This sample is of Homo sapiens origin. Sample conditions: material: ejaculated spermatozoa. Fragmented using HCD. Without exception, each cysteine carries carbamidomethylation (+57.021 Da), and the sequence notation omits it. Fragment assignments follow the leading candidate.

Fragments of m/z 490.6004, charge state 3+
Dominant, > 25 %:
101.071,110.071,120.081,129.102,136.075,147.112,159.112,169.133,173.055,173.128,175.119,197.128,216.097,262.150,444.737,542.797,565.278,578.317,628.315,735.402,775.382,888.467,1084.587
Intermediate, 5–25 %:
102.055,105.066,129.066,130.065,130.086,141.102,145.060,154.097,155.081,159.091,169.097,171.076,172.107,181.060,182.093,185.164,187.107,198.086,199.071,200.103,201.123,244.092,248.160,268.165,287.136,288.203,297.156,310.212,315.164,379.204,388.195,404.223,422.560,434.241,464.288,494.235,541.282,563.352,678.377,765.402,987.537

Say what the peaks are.
775.382 is y7 | 888.467 is y8 | 101.071 is Imm-Q | 542.797 is y10 2+ | 628.315 is y6 | 120.081 is Imm-F | 1084.587 is y10 | 159.112 is a2 | 444.737 is y8 2+ | 175.119 is y1 | 110.071 is Imm-H | 578.317 is y11 2+ | 187.107 is b2 | 310.212 is internal PVI | 169.097 is b2-H2O | 287.136 is internal SQA | 987.537 is y9 | 297.156 is b3-H2O | 541.282 is y5 | 268.165 is internal APV | 404.223 is y4 | 678.377 is b7-NH3 | 388.195 is y7 2+ | 315.164 is b3

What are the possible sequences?
1. VSQAPVIFSHSAAR | near certain